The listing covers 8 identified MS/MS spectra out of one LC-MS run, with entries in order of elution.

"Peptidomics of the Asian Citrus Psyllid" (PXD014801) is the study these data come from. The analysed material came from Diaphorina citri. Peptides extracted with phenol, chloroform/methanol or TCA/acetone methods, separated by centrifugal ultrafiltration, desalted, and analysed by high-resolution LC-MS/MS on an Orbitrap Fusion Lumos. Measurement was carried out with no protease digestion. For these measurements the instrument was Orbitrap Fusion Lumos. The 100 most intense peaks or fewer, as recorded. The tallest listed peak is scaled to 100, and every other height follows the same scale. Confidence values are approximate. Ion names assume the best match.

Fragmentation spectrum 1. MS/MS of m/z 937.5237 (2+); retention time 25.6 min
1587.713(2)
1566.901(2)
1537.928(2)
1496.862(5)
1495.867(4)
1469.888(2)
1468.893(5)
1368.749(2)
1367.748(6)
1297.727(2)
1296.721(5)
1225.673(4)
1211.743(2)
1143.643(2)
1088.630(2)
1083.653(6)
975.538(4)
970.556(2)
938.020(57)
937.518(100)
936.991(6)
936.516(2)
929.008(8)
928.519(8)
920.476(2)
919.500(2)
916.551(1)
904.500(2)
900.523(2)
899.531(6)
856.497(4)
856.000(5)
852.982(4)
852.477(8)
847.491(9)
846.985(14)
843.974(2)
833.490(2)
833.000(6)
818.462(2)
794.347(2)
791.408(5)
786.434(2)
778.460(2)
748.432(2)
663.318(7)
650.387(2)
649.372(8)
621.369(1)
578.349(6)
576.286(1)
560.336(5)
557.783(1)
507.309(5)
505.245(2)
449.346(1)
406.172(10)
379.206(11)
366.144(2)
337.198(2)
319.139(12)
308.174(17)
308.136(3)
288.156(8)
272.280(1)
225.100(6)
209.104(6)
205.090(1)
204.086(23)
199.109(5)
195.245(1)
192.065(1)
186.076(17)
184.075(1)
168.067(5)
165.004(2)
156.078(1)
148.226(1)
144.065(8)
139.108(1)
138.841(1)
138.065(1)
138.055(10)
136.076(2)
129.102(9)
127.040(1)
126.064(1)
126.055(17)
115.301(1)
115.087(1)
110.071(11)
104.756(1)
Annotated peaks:
  319.139 y2 +HY
  406.172 y3 +S
  505.245 y4 +V
  576.286 y5 +A
  663.318 y6 +S
  791.408 y7 +K
  904.500 y8 +L
  975.538 y9 +A
  1088.630 y10 +L
  1225.673 y11 +H
  1296.721 y12 +A
  1367.748 y13 +A
  1495.867 y14 +K
  748.432 y14²⁺
  1566.901 y15 +A
  852.477 y16²⁺ +H
  308.174 b3 +VAH
  379.206 b4 +A
  507.309 b5 +K
  578.349 b6 +A
  649.372 b7 +A
  786.434 b8 +H
  899.531 b9 +L
  970.556 b10 +A
  1083.653 b11 +L
  1211.743 b12 +K
  1468.893 b15 +SAV
  778.460 b16²⁺ +S
  846.985 b17²⁺ +H
  843.974 y16-NH3²⁺
  560.336 b6-H2O
  1537.928 b16-H2O
  928.519 precursor-H2O²⁺
  929.008 precursor-NH3²⁺
  209.104 internal-AH
  225.100 internal-SH
  337.198 internal-HAK
  110.071 immonium H
  136.076 immonium Y
  847.491 b17²⁺ M+1
  852.982 y16²⁺ M+1
  1297.727 y12 M+1
  1368.749 y13 M+1
  1469.888 b15 M+1
  1496.862 y14 M+1
What it could be:
1. VAHAKAAHLALKSAVSHY (99%)
Mass error: +0.3 ppm
From protein: RNA-binding protein 14-like (LOC103514029, A0A3Q0J847)
Organism: Diaphorina citri

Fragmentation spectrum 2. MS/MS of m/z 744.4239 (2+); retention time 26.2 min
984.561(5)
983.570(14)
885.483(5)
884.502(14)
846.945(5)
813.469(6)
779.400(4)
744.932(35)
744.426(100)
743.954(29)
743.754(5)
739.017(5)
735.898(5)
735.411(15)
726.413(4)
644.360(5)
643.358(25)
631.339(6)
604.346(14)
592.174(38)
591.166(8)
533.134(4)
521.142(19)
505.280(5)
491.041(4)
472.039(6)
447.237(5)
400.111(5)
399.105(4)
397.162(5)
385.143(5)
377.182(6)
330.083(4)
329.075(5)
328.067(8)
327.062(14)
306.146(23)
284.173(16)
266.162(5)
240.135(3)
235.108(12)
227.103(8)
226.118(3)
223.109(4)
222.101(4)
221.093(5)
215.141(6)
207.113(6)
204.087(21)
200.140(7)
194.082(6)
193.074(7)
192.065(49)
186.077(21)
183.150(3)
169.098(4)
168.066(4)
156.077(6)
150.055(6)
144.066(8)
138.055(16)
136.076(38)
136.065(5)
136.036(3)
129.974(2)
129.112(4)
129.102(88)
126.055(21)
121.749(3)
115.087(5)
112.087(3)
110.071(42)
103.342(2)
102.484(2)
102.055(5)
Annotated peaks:
  284.173 y2 +HK
  447.237 y3 +Y
  643.358 y5 +PV
  813.469 y7 +AV
  884.502 y8 +A
  983.570 y9 +V
  235.108 b2 +AY
  306.146 b3 +A
  377.182 b4 +A
  505.280 b5 +K
  604.346 b6 +V
  129.102 y1-H2O
  266.162 y2-H2O
  207.113 a2
  744.426 precursor²⁺
  110.071 immonium H
  136.076 immonium Y
  644.360 y5 M+1
  744.932 precursor²⁺ M+1
What it could be:
1. AYAAKVAAVPVYHK (99%)
Mass error: +2.4 ppm
From protein: Cuticle protein 7-like (LOC103519424, A0A1S3DIR9)
Organism: Diaphorina citri

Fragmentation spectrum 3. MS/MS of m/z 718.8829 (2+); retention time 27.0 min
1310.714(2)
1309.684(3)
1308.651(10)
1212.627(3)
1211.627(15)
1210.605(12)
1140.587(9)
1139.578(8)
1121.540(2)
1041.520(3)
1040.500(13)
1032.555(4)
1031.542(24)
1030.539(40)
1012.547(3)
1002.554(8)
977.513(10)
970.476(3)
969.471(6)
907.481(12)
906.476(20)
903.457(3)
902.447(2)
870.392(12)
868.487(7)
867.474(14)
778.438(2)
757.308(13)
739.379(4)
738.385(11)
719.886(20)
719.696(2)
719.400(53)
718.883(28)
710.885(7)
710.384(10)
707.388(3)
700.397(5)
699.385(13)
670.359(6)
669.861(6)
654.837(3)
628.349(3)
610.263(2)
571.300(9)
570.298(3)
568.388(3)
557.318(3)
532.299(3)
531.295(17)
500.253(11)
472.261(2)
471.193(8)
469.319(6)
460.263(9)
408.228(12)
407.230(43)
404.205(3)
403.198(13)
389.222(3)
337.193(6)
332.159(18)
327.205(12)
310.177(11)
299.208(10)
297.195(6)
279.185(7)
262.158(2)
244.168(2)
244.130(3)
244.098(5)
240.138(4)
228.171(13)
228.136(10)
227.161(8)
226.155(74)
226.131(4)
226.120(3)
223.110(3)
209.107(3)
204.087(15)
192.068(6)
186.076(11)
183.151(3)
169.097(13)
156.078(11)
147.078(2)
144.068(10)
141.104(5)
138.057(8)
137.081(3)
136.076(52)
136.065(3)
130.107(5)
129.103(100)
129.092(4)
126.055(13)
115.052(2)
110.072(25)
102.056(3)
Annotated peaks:
  310.177 y2 +KY
  407.230 y3 +P
  570.298 y4 +Y
  738.385 y6 +PA
  906.476 y8 +PA
  977.513 y9 +A
  1140.587 y10 +Y
  1211.627 y11 +A
  1308.651 y12 +P
  654.837 y12²⁺
  226.155 b2 +KP
  297.195 b3 +A
  460.263 b4 +Y
  531.295 b5 +A
  628.349 b6 +P
  699.385 b7 +A
  867.474 b9 +PA
  1030.539 b10 +Y
  389.222 y3-H2O
  279.185 b3-H2O
  778.438 b8-H2O
  718.883 precursor²⁺
  141.104 internal-PA-CO
  169.097 internal-PA
  332.159 internal-PAY
  403.198 internal-PAYA
  500.253 internal-PAYAP
  136.076 immonium Y
  137.081 immonium Y M+1
  227.161 b2 M+1
  404.205 internal-PAYA M+1
  532.299 b5 M+1
  907.481 y8 M+1
  1031.542 b10 M+1
  1212.627 y11 M+1
What it could be:
1. KPAYAPAPAYPKY (99%)
Mass error: +0.9 ppm
From protein: LOW QUALITY PROTEIN: cuticle protein 19.8-like (LOC103504905, A0A3Q0IIW2)
Organism: Diaphorina citri

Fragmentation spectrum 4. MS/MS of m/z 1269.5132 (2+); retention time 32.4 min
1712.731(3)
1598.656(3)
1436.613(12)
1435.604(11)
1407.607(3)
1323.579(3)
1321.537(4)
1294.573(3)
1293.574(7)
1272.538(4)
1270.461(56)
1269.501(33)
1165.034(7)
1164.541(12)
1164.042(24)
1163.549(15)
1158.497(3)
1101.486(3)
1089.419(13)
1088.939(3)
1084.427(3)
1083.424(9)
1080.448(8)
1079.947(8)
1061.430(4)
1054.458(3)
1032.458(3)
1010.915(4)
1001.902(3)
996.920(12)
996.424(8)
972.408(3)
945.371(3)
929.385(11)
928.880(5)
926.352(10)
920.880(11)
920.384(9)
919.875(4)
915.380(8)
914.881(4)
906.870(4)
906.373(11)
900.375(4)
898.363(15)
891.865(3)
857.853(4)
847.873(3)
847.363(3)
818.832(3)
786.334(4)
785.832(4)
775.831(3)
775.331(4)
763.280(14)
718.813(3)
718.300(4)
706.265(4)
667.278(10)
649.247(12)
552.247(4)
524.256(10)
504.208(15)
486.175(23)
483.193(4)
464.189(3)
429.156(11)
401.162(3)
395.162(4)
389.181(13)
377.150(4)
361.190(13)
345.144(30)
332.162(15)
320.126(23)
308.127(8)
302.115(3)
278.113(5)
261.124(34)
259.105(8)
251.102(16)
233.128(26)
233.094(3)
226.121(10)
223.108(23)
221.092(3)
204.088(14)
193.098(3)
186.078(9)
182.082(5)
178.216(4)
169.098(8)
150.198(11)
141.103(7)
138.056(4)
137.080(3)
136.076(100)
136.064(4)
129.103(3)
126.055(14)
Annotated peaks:
  182.082 y1 +Y
  345.144 y2 +Y
  261.124 b2 +YP
  332.162 b3 +A
  389.181 b4 +G
  552.247 b5 +Y
  667.278 b6 +D
  945.371 b8 +YD
  1101.486 b9 +R
  1158.497 b10 +G
  1321.537 b11 +Y
  1435.604 b12 +N
  718.300 b12²⁺
  1598.656 b13 +Y
  1712.731 b14 +N
  900.375 b15²⁺ +S
  928.880 b16²⁺ +G
  891.865 b15-NH3²⁺
  919.875 b16-H2O²⁺
  920.384 b16-NH3²⁺
  1001.902 b17-NH3²⁺
  1088.939 b19-NH3²⁺
  233.128 a2
  361.190 a4
  524.256 a5
  1407.607 a12
  226.121 internal-PAG
  259.105 internal-NSG
  308.127 internal-SGY
  504.208 internal-PAGYD
  136.076 immonium Y
  137.080 immonium Y M+1
  920.880 b16-NH3²⁺ M+1
  1436.613 b12 M+1
What it could be:
1. YPAGYDYDRGYNYNSGYSSYY (99%)
Mass error: +1.4 ppm
From protein: Keratin-associated protein 19-2-like isoform X1 (LOC103514844, A0A1S4EIP7)
Organism: Diaphorina citri

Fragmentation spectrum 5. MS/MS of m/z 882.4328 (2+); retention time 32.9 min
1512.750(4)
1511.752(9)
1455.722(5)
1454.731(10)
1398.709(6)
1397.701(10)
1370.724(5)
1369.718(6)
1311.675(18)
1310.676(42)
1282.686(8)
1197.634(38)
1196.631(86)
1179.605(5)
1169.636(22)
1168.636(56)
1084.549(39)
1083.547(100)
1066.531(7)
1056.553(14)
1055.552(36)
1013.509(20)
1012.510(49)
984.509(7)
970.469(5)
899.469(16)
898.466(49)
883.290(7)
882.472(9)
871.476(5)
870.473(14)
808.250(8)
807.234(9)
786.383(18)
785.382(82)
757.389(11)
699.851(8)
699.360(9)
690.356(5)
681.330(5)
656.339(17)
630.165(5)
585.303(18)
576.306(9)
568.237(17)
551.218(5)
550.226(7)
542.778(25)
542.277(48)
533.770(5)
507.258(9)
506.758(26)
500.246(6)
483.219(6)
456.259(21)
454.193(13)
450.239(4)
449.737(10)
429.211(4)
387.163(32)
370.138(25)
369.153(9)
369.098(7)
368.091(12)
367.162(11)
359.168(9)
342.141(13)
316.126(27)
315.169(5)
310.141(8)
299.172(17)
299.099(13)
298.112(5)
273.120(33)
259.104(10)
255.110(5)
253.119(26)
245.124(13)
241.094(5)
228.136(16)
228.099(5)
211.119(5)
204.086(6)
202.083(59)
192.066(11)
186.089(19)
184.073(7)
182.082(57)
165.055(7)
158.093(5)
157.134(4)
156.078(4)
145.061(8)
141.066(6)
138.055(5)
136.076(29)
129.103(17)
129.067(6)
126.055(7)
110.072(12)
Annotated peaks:
  182.082 y1 +Y
  253.119 y2 +A
  310.141 y3 +G
  367.162 y4 +G
  454.193 y5 +S
  568.237 y6 +N
  456.259 b4
  585.303 b5 +E
  656.339 b6 +A
  785.382 b7 +E
  898.466 b8 +I
  449.737 b8²⁺
  1012.510 b9 +N
  506.758 b9²⁺
  1083.547 b10 +A
  542.277 b10²⁺
  1196.631 b11 +I
  1310.676 b12 +N
  1397.701 b13 +S
  699.360 b13²⁺
  1454.731 b14 +G
  1511.752 b15 +G
  550.226 y6-H2O
  211.119 b2-NH3
  533.770 b10-NH3²⁺
  1179.605 b11-NH3
  690.356 b13-H2O²⁺
  757.389 a7
  870.473 a8
  984.509 a9
  1055.552 a10
  1168.636 a11
  1282.686 a12
  1369.718 a13
  129.067 internal-GA
  145.061 internal-SG
  158.093 internal-NA-CO
  184.073 internal-NS-H2O
  186.089 internal-NA
  202.083 internal-NS
  228.136 internal-IN
  241.094 internal-NSG-H2O
  259.104 internal-NSG
  273.120 internal-SGGA
  299.172 internal-INA
  315.169 internal-INS
  316.126 internal-NSGG
  136.076 immonium Y
  450.239 b8²⁺ M+1
  507.258 b9²⁺ M+1
  542.778 b10²⁺ M+1
  786.383 b7 M+1
  871.476 a8 M+1
  899.469 b8 M+1
  1013.509 b9 M+1
  1056.553 a10 M+1
  1084.549 b10 M+1
  1169.636 a11 M+1
  1197.634 b11 M+1
  1311.675 b12 M+1
  1370.724 a13 M+1
  1398.709 b13 M+1
  1455.722 b14 M+1
  1512.750 b15 M+1
What it could be:
1. ARLDEAEINAINSGGAY (99%)
Mass error: +1.4 ppm
From protein: Uncharacterized protein LOC113468189 (LOC113468189, A0A3Q0IWZ0)
Organism: Diaphorina citri

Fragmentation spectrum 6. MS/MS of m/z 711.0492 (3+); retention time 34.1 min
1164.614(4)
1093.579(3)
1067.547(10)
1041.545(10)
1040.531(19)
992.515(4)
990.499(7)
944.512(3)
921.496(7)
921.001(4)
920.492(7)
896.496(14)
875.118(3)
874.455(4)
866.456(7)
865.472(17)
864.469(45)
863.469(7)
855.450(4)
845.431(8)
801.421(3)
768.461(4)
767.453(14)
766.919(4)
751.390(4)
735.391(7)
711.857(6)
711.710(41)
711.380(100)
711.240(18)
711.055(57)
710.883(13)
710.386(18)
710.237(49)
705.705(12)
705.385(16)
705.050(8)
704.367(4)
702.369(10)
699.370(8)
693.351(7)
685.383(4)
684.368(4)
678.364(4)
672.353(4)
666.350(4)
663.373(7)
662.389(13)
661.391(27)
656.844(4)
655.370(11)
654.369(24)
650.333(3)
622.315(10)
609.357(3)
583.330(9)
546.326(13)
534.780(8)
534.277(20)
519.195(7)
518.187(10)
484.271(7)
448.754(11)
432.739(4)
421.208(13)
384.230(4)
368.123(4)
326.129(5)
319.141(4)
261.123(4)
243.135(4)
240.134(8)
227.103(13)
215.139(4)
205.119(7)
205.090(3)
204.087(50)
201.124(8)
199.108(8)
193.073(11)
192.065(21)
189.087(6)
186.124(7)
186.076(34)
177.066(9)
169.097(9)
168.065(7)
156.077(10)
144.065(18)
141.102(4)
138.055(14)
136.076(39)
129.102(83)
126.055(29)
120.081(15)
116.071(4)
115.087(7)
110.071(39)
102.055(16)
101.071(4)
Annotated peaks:
  205.119 y2 +SV
  735.391 y7
  992.515 y9 +EK
  1093.579 y10 +T
  1164.614 y11 +A
  583.330 b6
  654.369 b7 +A
  767.453 b8 +L
  384.230 b8²⁺
  896.496 b9 +E
  448.754 b9²⁺
  484.271 b10²⁺ +A
  920.492 b18²⁺
  855.450 b17-NH3²⁺
  705.050 precursor-H2O³⁺
  705.385 precursor-NH3³⁺
  711.055 precursor³⁺
  102.055 immonium E
  655.370 b7 M+1
  768.461 b8 M+1
  921.001 b18²⁺ M+1
  921.496 b18²⁺ M+2
What it could be:
1. RAAINGALEAATEKSKDLSSV (99%)
Mass error: -1.1 ppm
From protein: Pyrroline-5-carboxylate reductase (LOC103520577, A0A1S3DKT3)
Organism: Diaphorina citri

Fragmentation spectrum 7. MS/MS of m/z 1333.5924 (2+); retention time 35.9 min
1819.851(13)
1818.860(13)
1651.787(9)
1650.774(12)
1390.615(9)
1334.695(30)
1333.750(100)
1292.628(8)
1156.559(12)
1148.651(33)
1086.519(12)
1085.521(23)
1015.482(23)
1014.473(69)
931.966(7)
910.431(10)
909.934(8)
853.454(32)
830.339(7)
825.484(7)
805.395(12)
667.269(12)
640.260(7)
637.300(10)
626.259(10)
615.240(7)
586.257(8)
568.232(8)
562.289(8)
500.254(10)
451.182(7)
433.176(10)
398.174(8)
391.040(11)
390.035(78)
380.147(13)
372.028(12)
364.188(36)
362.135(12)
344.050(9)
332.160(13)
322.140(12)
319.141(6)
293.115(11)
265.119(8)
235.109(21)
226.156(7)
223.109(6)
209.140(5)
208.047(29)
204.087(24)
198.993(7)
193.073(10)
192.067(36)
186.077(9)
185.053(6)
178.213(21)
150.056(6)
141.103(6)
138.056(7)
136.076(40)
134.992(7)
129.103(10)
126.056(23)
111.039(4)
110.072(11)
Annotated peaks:
  319.141 y2 +HY
  626.259 y5 +YGS
  1014.473 y8 +PKY
  1085.521 y9 +A
  1156.559 y10 +A
  1650.774 y14
  1818.860 y16 +PA
  909.934 y16²⁺
  293.115 b2 +YE
  380.147 b3 +S
  362.135 b3-H2O
  830.339 b7-H2O
  265.119 a2
  322.140 internal-SYA
  332.160 internal-YAP
  398.174 internal-YAY
  451.182 internal-ESYA
  500.254 internal-PAPYA
  637.300 internal-PYAYAA
  110.072 immonium H
  136.076 immonium Y
  910.431 y16²⁺ M+1
  1015.482 y8 M+1
  1086.519 y9 M+1
  1651.787 y14 M+1
  1819.851 y16 M+1
What it could be:
1. YESYAYAPAPYAYAAPKYYGSHY (85%)
2. something unlisted (15%)
Mass error: -3.7 ppm
From protein: RNA-binding protein 14-like (LOC103514029, A0A3Q0J847)
Organism: Diaphorina citri

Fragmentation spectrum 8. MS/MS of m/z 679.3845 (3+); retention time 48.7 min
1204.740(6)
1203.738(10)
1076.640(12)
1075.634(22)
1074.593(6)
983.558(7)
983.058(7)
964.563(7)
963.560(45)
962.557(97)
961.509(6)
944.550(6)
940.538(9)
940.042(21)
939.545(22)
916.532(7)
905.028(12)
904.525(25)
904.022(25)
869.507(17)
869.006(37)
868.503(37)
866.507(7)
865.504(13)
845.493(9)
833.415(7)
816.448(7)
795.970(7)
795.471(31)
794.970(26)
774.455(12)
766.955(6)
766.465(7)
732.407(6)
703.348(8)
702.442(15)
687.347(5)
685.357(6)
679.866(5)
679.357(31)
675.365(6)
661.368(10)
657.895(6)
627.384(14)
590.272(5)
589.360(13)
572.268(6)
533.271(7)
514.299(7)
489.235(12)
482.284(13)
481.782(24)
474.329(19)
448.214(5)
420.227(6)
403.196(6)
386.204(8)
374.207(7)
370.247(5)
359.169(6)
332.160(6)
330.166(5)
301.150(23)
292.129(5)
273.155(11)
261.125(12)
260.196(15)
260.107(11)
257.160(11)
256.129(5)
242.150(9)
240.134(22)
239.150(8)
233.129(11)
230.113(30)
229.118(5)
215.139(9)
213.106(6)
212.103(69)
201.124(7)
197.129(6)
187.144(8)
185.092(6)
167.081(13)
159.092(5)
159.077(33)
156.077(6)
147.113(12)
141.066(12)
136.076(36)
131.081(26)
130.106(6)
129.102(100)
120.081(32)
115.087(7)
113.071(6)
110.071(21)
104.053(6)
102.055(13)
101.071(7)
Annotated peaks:
  147.113 y1 +K
  260.196 y2 +L
  187.144 y3²⁺ +L
  474.329 y4 +T
  589.360 y5 +D
  702.442 y6 +I
  865.504 y7 +Y
  962.557 y8 +P
  481.782 y8²⁺
  1075.634 y9 +L
  1203.738 y10 +K
  766.465 y13²⁺ +SLQ
  794.970 y14²⁺ +G
  868.503 y15²⁺ +F
  904.022 y16²⁺ +A
  939.545 y17²⁺ +A
  983.058 y18²⁺ +S
  159.077 b2 +AS
  230.113 b3 +A
  301.150 b4 +A
  833.415 b9
  961.509 b10 +K
  1074.593 b11 +L
  129.102 y1-H2O
  944.550 y8-H2O
  141.066 b2-H2O
  212.103 b3-H2O
  687.347 b8-H2O
  131.081 a2
  273.155 a4
  197.129 internal-TL-H2O
  201.124 internal-SL
  215.139 internal-TL
  229.118 internal-ID
  233.129 internal-PY-CO
  242.150 internal-LQ
  257.160 internal-QK
  261.125 internal-PY
  292.129 internal-FGS
  330.166 internal-IDT
  370.247 internal-LQK
  374.207 internal-LPY
  386.204 internal-GSLQ
  489.235 internal-PYID
  101.071 immonium Q
  120.081 immonium F
  136.076 immonium Y
  130.106 y1-H2O M+1
  213.106 b3-H2O M+1
  482.284 y8²⁺ M+1
  795.471 y14²⁺ M+1
  795.970 y14²⁺ M+2
  866.507 y7 M+1
  869.006 y15²⁺ M+1
  869.507 y15²⁺ M+2
  904.525 y16²⁺ M+1
  905.028 y16²⁺ M+2
  940.042 y17²⁺ M+1
  940.538 y17²⁺ M+2
  963.560 y8 M+1
  964.563 y8 M+2
  983.558 y18²⁺ M+1
  1076.640 y9 M+1
  1204.740 y10 M+1
What it could be:
1. ASAAFGSLQKLPYIDTLLK (99%)
Mass error: -1.8 ppm
From protein: Cytochrome b-c1 complex subunit 2, mitochondrial (LOC103510564, A0A3Q0J125)
Organism: Diaphorina citri